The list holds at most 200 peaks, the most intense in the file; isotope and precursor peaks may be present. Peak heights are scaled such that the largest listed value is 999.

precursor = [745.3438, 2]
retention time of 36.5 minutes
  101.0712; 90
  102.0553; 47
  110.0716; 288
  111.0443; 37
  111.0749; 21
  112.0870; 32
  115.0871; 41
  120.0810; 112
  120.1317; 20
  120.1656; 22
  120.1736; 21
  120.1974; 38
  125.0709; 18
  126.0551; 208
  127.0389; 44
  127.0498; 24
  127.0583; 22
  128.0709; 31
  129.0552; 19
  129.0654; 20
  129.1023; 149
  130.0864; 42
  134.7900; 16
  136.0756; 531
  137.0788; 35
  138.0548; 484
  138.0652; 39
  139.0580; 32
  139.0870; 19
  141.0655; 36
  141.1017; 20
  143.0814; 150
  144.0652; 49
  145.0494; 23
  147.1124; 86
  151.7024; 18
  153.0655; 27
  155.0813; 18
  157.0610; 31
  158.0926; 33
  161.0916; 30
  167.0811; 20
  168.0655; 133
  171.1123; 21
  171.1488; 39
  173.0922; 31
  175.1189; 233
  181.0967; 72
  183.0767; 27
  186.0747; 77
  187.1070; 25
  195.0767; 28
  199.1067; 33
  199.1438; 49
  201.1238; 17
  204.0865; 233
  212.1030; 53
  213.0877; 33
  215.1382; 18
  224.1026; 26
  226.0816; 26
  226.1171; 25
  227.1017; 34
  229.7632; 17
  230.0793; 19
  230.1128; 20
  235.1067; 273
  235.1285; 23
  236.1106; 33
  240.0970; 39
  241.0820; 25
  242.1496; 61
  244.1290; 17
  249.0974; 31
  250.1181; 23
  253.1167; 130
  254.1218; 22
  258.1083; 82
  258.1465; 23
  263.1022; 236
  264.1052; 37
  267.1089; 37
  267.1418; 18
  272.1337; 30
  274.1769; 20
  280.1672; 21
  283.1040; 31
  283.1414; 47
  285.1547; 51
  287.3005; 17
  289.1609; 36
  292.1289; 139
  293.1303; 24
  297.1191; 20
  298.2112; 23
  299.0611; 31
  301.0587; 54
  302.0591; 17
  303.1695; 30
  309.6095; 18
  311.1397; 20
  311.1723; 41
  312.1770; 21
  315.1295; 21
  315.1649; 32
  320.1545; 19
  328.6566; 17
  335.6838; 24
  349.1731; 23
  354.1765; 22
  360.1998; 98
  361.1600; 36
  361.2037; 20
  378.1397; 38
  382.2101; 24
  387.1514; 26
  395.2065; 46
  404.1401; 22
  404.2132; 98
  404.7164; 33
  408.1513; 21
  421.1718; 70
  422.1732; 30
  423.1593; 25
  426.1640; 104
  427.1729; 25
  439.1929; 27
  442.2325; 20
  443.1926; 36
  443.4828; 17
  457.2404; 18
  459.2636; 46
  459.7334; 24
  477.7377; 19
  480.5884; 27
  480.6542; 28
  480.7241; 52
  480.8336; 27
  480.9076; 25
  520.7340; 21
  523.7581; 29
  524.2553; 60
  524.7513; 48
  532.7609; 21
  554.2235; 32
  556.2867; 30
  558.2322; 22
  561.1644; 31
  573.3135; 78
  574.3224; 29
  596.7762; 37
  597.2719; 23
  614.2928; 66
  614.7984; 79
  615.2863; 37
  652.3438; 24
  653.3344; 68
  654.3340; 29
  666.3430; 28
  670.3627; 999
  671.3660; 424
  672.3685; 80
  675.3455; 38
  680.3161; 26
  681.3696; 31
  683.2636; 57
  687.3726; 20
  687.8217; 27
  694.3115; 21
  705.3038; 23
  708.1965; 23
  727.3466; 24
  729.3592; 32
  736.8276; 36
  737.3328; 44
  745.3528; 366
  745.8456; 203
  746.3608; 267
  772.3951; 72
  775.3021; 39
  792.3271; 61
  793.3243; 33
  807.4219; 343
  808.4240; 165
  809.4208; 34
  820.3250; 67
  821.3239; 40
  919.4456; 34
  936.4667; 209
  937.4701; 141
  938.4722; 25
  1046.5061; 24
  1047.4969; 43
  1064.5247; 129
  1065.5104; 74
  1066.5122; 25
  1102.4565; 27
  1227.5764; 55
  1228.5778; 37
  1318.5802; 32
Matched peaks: 101.0712 imm(Q), 102.0553 imm(E), 110.0716 imm(H), 111.0749 imm(H)+i, 112.0870 imm(R-NH3), 120.0810 imm(F), 136.0756 imm(Y), 137.0788 imm(Y)+i, 158.0926 y1-NH3, 171.1123 VA internal, 175.1189 y1, 212.1030 PN internal, 230.1128 QE-CO internal, 235.1067 a2, 236.1106 a2+i, 240.0970 QE-H2O internal, 249.0974 EH-H2O internal, 258.1083 QE internal, 263.1022 b2, 264.1052 b2+i, 267.1089 EH internal, 272.1337 y2-NH3, 283.1414 FY-CO internal, 285.1547 NVA internal, 289.1609 y2, 292.1289 YQ internal, 293.1303 YQ internal+i, 311.1397 FY internal, 311.1723 PNV internal, 335.6838 y6^2, 360.1998 y3, 361.2037 y3+i, 382.2101 PNVA internal, 404.2132 y7^2, 404.7164 y7^2+i, 408.1513 b3-H2O, 421.1718 YQE internal, 422.1732 YQE internal+i, 426.1640 b3, 442.2325 y4-NH3, 459.2636 y4, 459.7334 y8-H2O^2, 523.7581 y9-H2O^2, 524.2553 y9-NH3^2, 532.7609 y9^2, 554.2235 b4, 556.2867 y5-NH3, 558.2322 YQEH internal, 573.3135 y5, 574.3224 y5+i, 614.2928 y10^2, 614.7984 y10^2+i, 653.3344 y6-NH3, 654.3340 y6-NH3+i, 670.3627 y6, 671.3660 y6+i, 672.3685 y6+2i, 683.2636 b5, 687.8217 y11^2, 736.8276 parent-NH3^2, 737.3328 parent-NH3^2+i, 792.3271 a6, 793.3243 a6+i, 807.4219 y7, 808.4240 y7+i, 809.4208 y7+2i, 820.3250 b6, 821.3239 b6+i, 919.4456 y8-NH3, 936.4667 y8, 937.4701 y8+i, 938.4722 y8+2i, 1046.5061 y9-H2O, 1047.4969 y9-NH3, 1064.5247 y9, 1227.5764 y10, 1228.5778 y10+i
First choice: N[Deamidated]FYQEHPNVANR
Conf.: 0.98
PTMs: deamidation on N1; Chemical formula: C65H92N20O21; Calculated monoisotopic mass: 1488.6746 Da; Share of listed intensity explained: 55%; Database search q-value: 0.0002; Protein match: ATP-dependent RNA helicase p62 (Rm62, P19109); Protein positions: 245-256; Species: Drosophila melanogaster; Order not fixed by the main ion series: none

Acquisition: organism=Drosophila melanogaster. The digest was prepared with trypsin. Measured on Q Exactive (HCD).